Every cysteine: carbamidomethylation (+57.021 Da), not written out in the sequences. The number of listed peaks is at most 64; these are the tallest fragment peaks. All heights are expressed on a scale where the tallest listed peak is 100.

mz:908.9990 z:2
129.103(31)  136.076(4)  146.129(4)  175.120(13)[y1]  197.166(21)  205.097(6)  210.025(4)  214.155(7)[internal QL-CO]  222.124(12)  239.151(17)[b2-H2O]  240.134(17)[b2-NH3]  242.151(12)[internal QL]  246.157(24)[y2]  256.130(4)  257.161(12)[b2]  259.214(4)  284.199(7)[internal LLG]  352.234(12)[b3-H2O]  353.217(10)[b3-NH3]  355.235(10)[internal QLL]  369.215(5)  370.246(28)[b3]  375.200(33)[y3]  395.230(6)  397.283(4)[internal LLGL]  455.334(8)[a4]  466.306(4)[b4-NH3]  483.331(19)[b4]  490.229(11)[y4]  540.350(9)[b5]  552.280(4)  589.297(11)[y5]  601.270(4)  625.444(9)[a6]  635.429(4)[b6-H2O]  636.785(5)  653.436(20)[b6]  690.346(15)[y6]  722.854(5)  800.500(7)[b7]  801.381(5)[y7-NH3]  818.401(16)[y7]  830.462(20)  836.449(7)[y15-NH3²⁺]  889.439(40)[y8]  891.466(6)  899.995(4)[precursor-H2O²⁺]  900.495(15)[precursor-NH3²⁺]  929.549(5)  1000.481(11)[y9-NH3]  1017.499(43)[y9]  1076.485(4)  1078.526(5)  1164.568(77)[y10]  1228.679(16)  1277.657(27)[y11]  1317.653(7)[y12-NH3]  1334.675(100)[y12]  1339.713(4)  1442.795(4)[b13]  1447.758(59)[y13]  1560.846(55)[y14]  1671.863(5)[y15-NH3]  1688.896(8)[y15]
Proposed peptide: KQLLGLFQAQTVDEAR [very high]
Modified residues: none | Elemental formula: C80H133N23O25 | Theoretical neutral mass: 1815.9843 Da | Error: -0.5 ppm | Share of listed intensity explained: 82% | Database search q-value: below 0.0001 | Protein: NAD dependent epimerase/dehydratase (FUG_LOCUS170334, A0A4E9E6S6) | Stretches of unproven order: none

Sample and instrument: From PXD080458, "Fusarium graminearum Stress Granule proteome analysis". Sample species: Fusarium graminearum. The sample: extract: stress granule-enriched fraction. Digestion of the proteins employed trypsin. Run on Q Exactive.